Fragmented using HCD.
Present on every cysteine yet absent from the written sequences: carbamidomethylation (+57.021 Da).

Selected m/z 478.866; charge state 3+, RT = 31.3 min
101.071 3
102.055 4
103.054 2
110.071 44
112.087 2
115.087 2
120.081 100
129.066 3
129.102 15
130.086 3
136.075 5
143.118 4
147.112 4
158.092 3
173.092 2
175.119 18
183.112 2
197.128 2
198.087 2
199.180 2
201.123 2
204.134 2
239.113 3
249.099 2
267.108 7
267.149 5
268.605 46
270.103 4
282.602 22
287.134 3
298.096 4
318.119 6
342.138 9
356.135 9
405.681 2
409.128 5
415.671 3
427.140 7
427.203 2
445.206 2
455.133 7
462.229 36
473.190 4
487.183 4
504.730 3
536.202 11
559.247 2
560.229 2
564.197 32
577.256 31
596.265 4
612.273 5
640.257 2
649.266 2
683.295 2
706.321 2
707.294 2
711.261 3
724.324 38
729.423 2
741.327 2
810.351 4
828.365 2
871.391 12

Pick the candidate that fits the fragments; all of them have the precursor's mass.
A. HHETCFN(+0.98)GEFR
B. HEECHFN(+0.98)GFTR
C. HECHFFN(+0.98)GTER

C, which is HECHFFN(+0.98)GTER.

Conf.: 99%
Assigned peaks:
120.081	imm F
110.071	imm H
724.324	y6
462.229	y4
564.197	b4
577.256	y5
282.602	b4(2+)
175.119	y1
871.391	y7
536.202	a4
356.135	b5(2+)
267.108	b2
427.140	b3
409.128	b3-H2O
473.190	p-NH3(3+)
298.096	CH internal
102.055	imm E
487.183	b7(2+)
270.103	CH-CO internal
711.261	b5
504.730	y8(2+)
158.092	y1-NH3
239.113	a2
287.134	y2-NH3
560.229	y5-NH3
640.257	y10-H2O(2+)
249.099	b2-H2O
112.087	imm R-NH3
707.294	y6-NH3
445.206	y4-NH3
559.247	y5-H2O
649.266	y10(2+)